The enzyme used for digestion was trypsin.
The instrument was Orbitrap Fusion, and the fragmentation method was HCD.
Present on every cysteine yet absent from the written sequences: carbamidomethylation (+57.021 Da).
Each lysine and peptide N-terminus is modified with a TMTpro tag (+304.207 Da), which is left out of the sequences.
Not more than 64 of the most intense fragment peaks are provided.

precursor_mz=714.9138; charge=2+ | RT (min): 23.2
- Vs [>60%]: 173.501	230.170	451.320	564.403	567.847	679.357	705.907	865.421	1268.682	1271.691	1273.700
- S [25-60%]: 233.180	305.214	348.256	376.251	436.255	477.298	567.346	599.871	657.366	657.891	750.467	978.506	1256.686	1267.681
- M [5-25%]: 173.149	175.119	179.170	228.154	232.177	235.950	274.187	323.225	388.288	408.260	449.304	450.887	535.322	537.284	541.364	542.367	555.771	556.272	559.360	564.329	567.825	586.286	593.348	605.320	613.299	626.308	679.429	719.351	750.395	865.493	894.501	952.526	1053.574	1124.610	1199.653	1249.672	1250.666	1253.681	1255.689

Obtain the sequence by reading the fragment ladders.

A precursor at m/z 714.9138 with charge 2+ means a neutral mass of 1427.813 Da.

The y series is read from the C-terminus and starts from water plus a proton (19.018):
y1 451.320: +432.302 = K(+304.21)
y2 564.403: +113.083 = L/I
y3 679.429: +115.026 = D
y4 750.467: +71.038 = A
y5 865.493: +115.026 = D
y6 952.526: +87.033 = S
y7 1053.574: +101.048 = T
Remainder from the last y ion to MH+: 375.25 = A with the terminal +304.21

Start at 1.007 (a proton) and follow the b series from the N-terminus:
b1 376.251: +375.244 = A with the terminal +304.21
b2 477.298: +101.047 = T
b3 564.329: +87.031 = S
b4 679.357: +115.028 = D
b5 750.395: +71.038 = A
b6 865.421: +115.026 = D
b7 978.506: +113.085 = L/I
Whole peptide (MH+, less water) minus the last b ion: 432.30 = K(+304.21)

The match is ATSDADLK (calculated mass 1427.812 Da). The ladders do not distinguish L from I.

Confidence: 99%
Assignments:
m/z 451.320: y1
m/z 564.403: y2
m/z 679.429: y3
m/z 750.467: y4
m/z 865.493: y5
m/z 952.526: y6
m/z 1053.574: y7
m/z 376.251: b1
m/z 477.298: b2
m/z 564.329: b3
m/z 679.357: b4
m/z 750.395: b5
m/z 865.421: b6
m/z 978.506: b7
m/z 348.256: a1
m/z 449.304: a2
m/z 705.907: prec-H2O++
m/z 305.214: cleaved tag